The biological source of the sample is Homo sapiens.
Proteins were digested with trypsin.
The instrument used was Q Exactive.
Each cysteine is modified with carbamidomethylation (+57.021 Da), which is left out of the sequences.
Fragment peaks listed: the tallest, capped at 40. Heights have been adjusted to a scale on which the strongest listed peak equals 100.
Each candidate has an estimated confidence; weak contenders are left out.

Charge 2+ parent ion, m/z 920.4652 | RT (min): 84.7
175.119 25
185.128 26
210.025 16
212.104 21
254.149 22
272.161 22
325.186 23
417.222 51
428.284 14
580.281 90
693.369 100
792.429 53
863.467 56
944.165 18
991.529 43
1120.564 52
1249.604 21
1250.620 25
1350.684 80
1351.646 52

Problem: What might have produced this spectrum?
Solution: LASAFTEEQAVLYNQR
How sure: 0.99

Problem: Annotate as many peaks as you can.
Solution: 693.369 -> y5 | 580.281 -> y4 | 1350.684 -> y11 | 863.467 -> y7 | 792.429 -> y6 | 1120.564 -> y9 | 417.222 -> y3 | 991.529 -> y8 | 185.128 -> b2 | 175.119 -> y1 | 325.186 -> b4-H2O | 272.161 -> b3 | 254.149 -> b3-H2O | 1249.604 -> y10

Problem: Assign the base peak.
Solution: m/z 693.369 is y5: the last 5 residues (LYNQR), charge 1+.

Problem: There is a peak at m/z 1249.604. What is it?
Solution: The peak at m/z 1249.604 is assigned to y10, which represents the last 10 residues (EEQAVLYNQR), charge 1+.

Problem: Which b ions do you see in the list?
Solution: b2 and b3.